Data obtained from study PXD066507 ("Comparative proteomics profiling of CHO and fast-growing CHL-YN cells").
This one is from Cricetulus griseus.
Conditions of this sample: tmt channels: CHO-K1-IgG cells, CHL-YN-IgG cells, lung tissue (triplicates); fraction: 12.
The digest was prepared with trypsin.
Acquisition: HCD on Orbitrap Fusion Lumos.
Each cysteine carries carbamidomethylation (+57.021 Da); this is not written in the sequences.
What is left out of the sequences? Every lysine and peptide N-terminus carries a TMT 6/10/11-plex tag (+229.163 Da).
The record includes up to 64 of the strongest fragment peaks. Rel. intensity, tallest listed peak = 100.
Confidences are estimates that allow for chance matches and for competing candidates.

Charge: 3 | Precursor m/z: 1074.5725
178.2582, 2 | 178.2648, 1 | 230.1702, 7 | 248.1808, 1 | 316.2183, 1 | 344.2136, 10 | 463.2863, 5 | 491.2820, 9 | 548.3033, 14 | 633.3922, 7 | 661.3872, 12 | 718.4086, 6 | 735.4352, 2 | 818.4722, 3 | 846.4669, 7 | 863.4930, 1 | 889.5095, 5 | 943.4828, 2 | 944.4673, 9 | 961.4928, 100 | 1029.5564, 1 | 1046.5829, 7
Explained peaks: intact tag = 230.1702
Plausible peptides:
- KTQTVCTFTDGALVQHQNWDGK: tentative